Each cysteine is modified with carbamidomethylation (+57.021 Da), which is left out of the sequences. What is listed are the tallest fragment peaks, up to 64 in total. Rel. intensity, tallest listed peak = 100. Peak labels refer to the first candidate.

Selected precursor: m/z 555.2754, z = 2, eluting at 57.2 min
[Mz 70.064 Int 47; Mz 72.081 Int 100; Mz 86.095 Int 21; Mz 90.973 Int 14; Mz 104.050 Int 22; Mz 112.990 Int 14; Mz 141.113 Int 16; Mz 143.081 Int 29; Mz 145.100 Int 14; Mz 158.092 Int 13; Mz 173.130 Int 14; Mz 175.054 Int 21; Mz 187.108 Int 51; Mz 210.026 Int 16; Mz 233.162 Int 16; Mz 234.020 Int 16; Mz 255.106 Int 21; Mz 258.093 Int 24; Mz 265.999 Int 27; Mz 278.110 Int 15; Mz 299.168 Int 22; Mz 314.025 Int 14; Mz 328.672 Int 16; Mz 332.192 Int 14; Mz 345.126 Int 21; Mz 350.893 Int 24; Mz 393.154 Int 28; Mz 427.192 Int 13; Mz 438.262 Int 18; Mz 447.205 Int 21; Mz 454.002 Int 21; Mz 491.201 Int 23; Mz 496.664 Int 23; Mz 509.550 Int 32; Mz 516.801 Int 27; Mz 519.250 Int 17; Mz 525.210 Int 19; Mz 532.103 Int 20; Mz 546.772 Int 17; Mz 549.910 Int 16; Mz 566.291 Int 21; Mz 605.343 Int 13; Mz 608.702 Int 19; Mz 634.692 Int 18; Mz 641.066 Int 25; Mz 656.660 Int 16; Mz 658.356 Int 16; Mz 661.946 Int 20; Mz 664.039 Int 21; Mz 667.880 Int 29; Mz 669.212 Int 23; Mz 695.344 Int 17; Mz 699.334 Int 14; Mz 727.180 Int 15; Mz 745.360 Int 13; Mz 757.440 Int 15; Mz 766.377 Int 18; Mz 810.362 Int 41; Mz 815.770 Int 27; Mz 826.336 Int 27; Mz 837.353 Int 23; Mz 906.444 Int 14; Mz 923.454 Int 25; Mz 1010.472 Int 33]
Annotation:
- immonium V, 72.081
- immonium L/I, 86.095
- y(1)-NH3, 158.092
- b(2), 187.108
- precursor-NH3^2, 546.772
- y(4), 566.291
- y(5), 695.344
- y(6), 810.362
- y(7), 923.454
- y(8), 1010.472
Rank 1: VSLDELYDR (99%)
Modifications: none | Elemental formula: C48H76N12O18 | Theoretical neutral mass: 1108.5401 Da | Matched intensity: 24% | Bond coverage: 5 of 8 | Species: Haloferax mediterranei | Order not shown by the fragments: L6-R9

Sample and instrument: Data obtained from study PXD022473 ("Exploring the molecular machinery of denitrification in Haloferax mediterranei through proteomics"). Source organism: Haloferax mediterranei ATCC 33500. Sample conditions: strain: R-4 (ATCC 33500); material: membrane fraction (detergent micelles); genotype: wild type; treatment: anaerobic with 50 mM nitrate (denitrifying); time: 6 days anaerobic incubation; medium: 20% salt water with 0.5% yeast extract; extract: Triton X-100 solubilised membrane proteins; method: reversed-phase peptide LC, positive ESI QTOF, Auto MS/MS. Digestion of the proteins employed trypsin. Fragmentation was done with CID.